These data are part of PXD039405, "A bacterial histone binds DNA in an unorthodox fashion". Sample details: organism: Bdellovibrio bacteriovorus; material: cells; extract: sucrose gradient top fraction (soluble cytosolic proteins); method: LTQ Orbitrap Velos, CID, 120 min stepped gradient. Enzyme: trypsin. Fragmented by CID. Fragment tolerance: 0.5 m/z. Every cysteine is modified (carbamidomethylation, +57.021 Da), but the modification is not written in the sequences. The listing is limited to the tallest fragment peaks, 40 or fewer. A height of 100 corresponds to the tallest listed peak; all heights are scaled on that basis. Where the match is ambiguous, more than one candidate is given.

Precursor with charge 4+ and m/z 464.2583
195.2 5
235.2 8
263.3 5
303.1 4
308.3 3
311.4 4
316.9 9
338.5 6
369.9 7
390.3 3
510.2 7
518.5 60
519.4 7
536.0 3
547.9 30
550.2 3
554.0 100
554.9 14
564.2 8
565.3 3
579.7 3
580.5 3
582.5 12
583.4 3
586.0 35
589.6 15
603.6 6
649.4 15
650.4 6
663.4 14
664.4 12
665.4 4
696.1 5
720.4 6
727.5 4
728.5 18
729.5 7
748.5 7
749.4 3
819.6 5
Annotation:
303.1 → y3
390.3 → y4
728.5 → y8
554.0 → y12²⁺
696.1 → y16²⁺
547.9 → y18³⁺
586.0 → y19³⁺
649.4 → b7
748.5 → b8
819.6 → b9
518.5 → y11²⁺ or y6
650.4 → b7+i
729.5 → y8+i
749.4 → b8+i
Candidate sequences:
- VNIHGGAVAIGHPIGASGAR, 0.99
Modified residues: none
Precursor mass error: +1.1 ppm
Intensity explained: 63%
Cleavages seen: 9 of 19
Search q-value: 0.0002
Observed mass: 1853.004 Da